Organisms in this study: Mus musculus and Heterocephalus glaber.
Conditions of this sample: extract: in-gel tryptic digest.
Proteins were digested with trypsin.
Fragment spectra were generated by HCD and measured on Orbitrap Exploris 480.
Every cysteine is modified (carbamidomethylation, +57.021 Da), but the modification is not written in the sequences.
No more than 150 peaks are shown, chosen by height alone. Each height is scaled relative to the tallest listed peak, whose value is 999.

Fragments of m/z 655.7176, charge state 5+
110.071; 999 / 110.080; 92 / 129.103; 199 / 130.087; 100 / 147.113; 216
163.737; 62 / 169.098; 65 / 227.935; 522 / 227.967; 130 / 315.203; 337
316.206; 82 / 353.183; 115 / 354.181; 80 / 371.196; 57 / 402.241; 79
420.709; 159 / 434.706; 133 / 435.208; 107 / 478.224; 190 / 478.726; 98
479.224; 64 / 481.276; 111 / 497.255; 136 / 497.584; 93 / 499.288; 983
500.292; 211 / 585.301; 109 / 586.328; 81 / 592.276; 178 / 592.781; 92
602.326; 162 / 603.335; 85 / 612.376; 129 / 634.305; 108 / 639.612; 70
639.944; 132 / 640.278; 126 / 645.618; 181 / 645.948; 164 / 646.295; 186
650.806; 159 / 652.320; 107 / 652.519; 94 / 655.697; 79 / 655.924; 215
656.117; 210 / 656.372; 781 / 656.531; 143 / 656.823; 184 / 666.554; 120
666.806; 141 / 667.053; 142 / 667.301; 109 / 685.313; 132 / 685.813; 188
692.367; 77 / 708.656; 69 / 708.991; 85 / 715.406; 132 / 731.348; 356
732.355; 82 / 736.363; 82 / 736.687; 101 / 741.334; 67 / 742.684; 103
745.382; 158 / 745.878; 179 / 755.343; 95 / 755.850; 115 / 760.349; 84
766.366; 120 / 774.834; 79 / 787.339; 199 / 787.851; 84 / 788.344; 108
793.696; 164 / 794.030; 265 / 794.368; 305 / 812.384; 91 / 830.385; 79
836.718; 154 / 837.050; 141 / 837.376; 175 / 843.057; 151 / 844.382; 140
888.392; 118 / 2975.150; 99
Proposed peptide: RPFTNDHSLDEGM[Oxidation]GLVHSNTATEHIPSPAK (90%)
Error: +1.3 ppm
Matched intensity: 45%
Cleavages seen: 14 of 29
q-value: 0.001
Source protein: Hydroxymethylglutaryl-CoA synthase, cytoplasmic (Hmgcs1, Q8JZK9)
Residues: 469-498
Neutral mass: 3273.552 Da
Residues the ladder does not order: R1-D6, E11-G12, M13-G14, L15-V16, H17-N19, T20-H24, P28-A29
Ion assignments:
147.113	y1
315.203	y3
402.241	y4
499.288	y5
612.376	y6
745.382	y14²⁺
497.255	y14³⁺
736.363	y21³⁺
731.348	b6
434.706	b7²⁺
478.224	b8²⁺
592.276	b10²⁺
685.313	b12²⁺
787.339	b14²⁺
708.656	b19³⁺
888.392	b24³⁺
129.103	y1-H2O
130.087	y1-NH3
481.276	y5-H2O
652.320	prec-NH3⁵⁺
169.098	internal-PA
353.183	internal-PSPA
110.071	Imm-H
316.206	y3 iso1
435.208	b7²⁺ iso1
478.726	b8²⁺ iso1
479.224	b8²⁺ iso2
500.292	y5 iso1
592.781	b10²⁺ iso1
652.519	prec-NH3⁵⁺ iso1
685.813	b12²⁺ iso1
708.991	b19³⁺ iso1
732.355	b6 iso1
745.878	y14²⁺ iso1